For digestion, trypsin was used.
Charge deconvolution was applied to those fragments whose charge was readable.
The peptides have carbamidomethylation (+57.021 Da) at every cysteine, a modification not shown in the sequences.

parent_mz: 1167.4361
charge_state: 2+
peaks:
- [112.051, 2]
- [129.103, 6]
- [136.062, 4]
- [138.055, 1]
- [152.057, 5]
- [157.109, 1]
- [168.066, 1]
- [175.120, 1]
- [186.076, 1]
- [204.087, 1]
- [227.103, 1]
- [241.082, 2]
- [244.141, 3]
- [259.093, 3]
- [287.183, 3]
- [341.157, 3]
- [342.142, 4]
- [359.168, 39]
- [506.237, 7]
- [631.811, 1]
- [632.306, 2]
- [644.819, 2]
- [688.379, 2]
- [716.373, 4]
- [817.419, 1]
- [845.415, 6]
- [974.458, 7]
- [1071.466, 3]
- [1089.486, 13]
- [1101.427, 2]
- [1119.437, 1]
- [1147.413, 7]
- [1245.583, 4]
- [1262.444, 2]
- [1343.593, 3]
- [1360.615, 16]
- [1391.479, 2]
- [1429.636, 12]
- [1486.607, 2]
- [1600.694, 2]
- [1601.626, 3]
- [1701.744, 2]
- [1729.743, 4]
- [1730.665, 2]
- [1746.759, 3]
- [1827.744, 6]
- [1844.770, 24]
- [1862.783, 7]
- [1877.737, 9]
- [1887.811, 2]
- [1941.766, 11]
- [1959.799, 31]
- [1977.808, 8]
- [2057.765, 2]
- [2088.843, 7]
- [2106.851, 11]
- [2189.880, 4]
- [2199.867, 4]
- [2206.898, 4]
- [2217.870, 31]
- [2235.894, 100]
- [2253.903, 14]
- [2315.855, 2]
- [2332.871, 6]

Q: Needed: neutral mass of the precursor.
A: 2332.858 Da, i.e. (m/z − 1.00728) × 2.

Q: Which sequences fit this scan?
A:
* RSDFPIEEDRDS(ph)GNEDDEE, 99%

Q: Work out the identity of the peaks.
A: 359.17: b3; 1959.80: b17-H3PO4; 1844.77: b16-H3PO4; 1360.62: b11; 1089.49: b9; 1429.64: b12-H3PO4; 1877.74: y16-H3PO4; 506.24: b4; 974.46: b8; 2088.84: b18-H3PO4; 1147.41: y10-H3PO4; 845.42: b7; 716.37: b6; 342.14: b3-NH3; 1245.58: b10; 1729.74: b15-H3PO4; 1343.59: b11-NH3; 244.14: b2; 259.09: y2-H2O; 1071.47: b9-H2O; 341.16: b3-H2O; 1730.67: y15-H3PO4; 2057.77: b17; 1391.48: y12-H3PO4; 688.38: a6; 1262.44: y11-H3PO4; 1600.69: b14-H3PO4; 817.42: a7

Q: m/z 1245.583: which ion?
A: The peak at m/z 1245.583 is the ion b10, which here means the first 10 residues (RSDFPIEEDR), charge 1+.

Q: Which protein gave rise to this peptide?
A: Uncharacterized protein (A0A913YR93), residues 137 to 155.